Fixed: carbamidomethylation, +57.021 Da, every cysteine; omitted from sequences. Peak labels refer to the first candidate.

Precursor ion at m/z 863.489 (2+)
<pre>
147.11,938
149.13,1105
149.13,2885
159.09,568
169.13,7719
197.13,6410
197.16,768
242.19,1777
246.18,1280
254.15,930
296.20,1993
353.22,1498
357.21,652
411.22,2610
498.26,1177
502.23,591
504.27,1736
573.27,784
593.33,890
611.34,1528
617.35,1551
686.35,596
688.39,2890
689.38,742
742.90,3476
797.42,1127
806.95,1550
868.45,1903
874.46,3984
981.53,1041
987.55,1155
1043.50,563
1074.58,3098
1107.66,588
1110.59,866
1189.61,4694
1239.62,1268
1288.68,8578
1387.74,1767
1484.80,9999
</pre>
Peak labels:
147.11 → y1
246.18 → y2
504.27 → y4
617.35 → y5
688.39 → y6
874.46 → y7
987.55 → y8
1074.58 → y9
1189.61 → y10
1288.68 → y11
1387.74 → y12
1484.80 → y13
742.90 → y13^2
806.95 → y14^2
242.19 → b2
357.21 → y3-H2O
169.13 → PV-CO internal
197.13 → PV internal
296.20 → PVV internal
411.22 → PVVD internal
498.26 → PVVDS internal
502.23 → DSLW internal
611.34 → PVVDSL internal
159.09 → imm(W)
Peptide: IKPVVDSLWALEEVK
Chance of being right: 99%
Not ruled out: none in contention
Formula: C81H132N18O23
Calculated mass: 1724.9713 Da
Share of listed intensity explained: 80%
Bonds covered: 13 of 14
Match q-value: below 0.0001
From protein: Synaptic vesicle membrane protein VAT-1 homolog-like (VAT1L, Q9HCJ6)
Protein positions: 347-361
Measured neutral mass: 1724.963 Da
Order not shown by the fragments: none

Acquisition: Sample species: Homo sapiens. Digestion was done with trypsin. For these measurements the instrument was Orbitrap Fusion Lumos.